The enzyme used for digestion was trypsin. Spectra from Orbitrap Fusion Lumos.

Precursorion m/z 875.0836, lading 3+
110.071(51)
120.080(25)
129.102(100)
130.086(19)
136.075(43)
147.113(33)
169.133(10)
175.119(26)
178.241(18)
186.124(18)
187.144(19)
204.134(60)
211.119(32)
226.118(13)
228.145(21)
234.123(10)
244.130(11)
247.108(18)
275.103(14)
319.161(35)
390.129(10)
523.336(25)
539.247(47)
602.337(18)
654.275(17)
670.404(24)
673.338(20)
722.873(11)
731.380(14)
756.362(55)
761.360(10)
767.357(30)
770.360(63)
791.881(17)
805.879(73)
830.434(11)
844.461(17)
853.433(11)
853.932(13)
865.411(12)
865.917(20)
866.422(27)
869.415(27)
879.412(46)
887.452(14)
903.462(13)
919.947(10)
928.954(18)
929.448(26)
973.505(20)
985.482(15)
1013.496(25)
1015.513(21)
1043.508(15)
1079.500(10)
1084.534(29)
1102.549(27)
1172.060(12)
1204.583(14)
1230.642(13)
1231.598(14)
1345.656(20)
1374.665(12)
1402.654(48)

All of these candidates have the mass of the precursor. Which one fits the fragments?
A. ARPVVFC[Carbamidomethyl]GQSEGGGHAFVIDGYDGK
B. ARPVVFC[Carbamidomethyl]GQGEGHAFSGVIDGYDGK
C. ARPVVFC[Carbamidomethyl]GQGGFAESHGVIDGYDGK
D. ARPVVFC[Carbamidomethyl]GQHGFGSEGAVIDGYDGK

ARPVVFC[Carbamidomethyl]GQSEGGGHAFVIDGYDGK, labeled A. Ion matches (b and y): 24 for A, 16 for B, 16 for C and 16 for D.

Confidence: 99%
Assignments: [(110.071, "immonium H"), (120.080, "immonium F"), (129.102, "y1-H2O+"), (130.086, "y1-NH3+"), (136.075, "immonium Y"), (147.113, "y1+"), (186.124, "y2-H2O+"), (204.134, "y2+"), (211.119, "b2-NH3+"), (228.145, "b2+"), (319.161, "y3+"), (523.336, "b5+"), (539.247, "y5+"), (654.275, "y6+"), (670.404, "b6+"), (761.360, "y15++"), (767.357, "y7+"), (770.360, "b15++"), (805.879, "b16++"), (830.434, "b7+"), (866.422, "y8+"), (869.415, "parent-NH3+++"), (879.412, "b17++"), (887.452, "b8+"), (919.947, "b18-H2O++"), (928.954, "b18++"), (929.448, "b18++ isotope"), (985.482, "b19++"), (1013.496, "y9+"), (1015.513, "b9+"), (1084.534, "y10+"), (1102.549, "b10+"), (1231.598, "b11+"), (1374.665, "a14+"), (1402.654, "b14+")]